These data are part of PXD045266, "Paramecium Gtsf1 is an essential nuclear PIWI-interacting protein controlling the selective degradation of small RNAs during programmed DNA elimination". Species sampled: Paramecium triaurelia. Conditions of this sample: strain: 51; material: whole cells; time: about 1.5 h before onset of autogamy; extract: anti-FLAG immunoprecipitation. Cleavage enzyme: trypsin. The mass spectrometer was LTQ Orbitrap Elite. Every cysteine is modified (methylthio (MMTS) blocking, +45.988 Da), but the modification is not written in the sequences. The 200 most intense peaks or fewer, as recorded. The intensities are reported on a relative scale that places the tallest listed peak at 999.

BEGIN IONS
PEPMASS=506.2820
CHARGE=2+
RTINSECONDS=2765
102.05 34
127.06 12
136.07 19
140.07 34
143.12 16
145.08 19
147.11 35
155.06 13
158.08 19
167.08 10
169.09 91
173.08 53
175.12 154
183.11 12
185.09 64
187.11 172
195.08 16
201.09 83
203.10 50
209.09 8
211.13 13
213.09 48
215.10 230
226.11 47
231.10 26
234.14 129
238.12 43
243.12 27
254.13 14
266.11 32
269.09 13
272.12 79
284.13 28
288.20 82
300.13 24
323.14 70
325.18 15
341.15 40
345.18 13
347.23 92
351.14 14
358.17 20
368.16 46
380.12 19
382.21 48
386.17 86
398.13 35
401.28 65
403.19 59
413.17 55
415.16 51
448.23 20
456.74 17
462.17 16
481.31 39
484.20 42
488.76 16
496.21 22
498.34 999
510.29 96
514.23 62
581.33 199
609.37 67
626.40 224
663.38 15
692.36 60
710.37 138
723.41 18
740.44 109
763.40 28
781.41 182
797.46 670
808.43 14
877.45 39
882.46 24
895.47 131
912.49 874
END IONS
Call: VDGNQPLIR
Estimated probability: 0.99
Mods: none
Chemical formula: C43H74N14O14
Calculated monoisotopic mass: 1010.5509 Da
Error: -1.4 ppm
Explained intensity: 63%
Backbone bonds with an ion: 7 of 8
Observed mass: 1010.549 Da
Interpreted peaks: 175.12 is y1; 401.28 is y3; 498.34 is y4; 626.40 is y5; 740.44 is y6; 797.46 is y7; 912.49 is y8; 456.74 is y8++; 215.10 is b2; 272.12 is b3; 386.17 is b4; 514.23 is b5; 481.31 is y4-NH3; 609.37 is y5-NH3; 723.41 is y6-NH3; 895.47 is y8-NH3; 448.23 is y8-NH3++; 368.16 is b4-H2O; 496.21 is b5-H2O; 187.11 is a2; 358.17 is a4; 300.13 is int. GNQ; 415.16 is int. DGNQ
Another precursor seems to contribute: ETAEAYLSK/2 at m/z 506.25, with 147.11 is y1; 231.10 is b2; 234.14 is y2; 347.23 is y3; 510.29 is y4; 581.33 is y5; 710.37 is y6; 781.41 is y7; 882.46 is y8